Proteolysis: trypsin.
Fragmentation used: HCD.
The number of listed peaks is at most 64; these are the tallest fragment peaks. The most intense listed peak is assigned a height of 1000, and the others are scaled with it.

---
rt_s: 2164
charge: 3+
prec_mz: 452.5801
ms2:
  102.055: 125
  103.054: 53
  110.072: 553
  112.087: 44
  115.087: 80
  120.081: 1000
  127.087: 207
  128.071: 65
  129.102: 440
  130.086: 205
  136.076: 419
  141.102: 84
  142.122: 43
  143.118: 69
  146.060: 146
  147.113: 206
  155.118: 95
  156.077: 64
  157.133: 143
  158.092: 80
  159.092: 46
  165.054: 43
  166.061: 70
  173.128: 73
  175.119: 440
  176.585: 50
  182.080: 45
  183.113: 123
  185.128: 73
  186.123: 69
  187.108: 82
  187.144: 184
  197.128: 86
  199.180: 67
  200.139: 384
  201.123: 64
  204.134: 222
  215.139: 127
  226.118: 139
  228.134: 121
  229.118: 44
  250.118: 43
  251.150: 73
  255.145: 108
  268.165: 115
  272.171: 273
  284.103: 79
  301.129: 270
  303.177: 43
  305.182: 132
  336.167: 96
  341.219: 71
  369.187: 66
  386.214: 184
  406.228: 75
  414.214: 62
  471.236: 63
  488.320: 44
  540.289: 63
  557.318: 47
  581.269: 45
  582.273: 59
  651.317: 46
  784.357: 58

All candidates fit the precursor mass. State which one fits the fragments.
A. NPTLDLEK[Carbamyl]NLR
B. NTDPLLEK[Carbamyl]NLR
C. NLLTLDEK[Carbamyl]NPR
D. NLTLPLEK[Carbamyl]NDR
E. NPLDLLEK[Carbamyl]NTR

C, sequence NLLTLDEK[Carbamyl]NPR.

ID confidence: fairly high
Fragment matches:
175.119	y1+
200.139	a2+
272.171	y2+
386.214	y3+
102.055	imm(E)
228.134	b2+
255.145	y2-NH3+
158.092	y1-NH3+
341.219	b3+
369.187	y3-NH3+
540.289	y4-NH3+
784.357	y6-NH3+
557.318	y4+
112.087	imm(R-NH3)